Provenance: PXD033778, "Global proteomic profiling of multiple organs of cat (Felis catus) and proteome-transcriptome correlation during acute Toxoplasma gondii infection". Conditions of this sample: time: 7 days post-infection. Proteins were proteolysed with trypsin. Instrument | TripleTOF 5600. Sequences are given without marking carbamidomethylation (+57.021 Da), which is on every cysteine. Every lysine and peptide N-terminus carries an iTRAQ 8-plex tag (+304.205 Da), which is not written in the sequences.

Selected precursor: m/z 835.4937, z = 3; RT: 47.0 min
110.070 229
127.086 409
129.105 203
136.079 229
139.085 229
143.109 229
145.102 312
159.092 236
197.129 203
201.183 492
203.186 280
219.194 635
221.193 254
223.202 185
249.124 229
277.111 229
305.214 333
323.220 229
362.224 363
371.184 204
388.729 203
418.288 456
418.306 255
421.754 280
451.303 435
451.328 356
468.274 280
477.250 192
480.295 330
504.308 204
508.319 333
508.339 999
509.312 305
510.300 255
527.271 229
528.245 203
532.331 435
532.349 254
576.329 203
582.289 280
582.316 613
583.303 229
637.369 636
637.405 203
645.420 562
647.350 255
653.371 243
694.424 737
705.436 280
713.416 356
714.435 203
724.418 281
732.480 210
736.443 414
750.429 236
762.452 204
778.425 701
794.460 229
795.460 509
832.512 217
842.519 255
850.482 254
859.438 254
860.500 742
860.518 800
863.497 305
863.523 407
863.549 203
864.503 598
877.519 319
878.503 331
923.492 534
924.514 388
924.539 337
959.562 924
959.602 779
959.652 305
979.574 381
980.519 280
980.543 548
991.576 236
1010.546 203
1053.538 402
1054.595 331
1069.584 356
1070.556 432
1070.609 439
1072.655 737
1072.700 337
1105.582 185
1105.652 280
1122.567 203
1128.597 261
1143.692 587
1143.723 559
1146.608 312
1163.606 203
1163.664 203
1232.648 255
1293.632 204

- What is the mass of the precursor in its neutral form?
  Applying (m/z − 1.00728) × 3 yields 2503.459 Da.

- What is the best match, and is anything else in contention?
  INISQVIAVVGQQNVEGK
Conf.: near certain, 99%
Competing matches: n/a

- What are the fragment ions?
  y2 = 508.34, y3 = 637.37, y4 = 736.44, y5 = 850.48, y8 = 1163.61, y8 2+ = 582.32, b1 = 418.29, b2 = 532.33, b3 = 645.42, b5 = 860.52, b6 = 959.56, b7 = 1072.66, b8 = 1143.69, y8-NH3 = 1146.61, y14-NH3 2+ = 878.50, b4-H2O = 714.44, a5 = 832.51

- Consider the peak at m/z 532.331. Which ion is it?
  For m/z 532.331, the assignment is b2: the first 2 residues (IN), charge 1+.

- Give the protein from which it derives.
  DNA-directed RNA polymerase subunit (POLR2A, A0ABI7Y973), residues 1134 to 1151.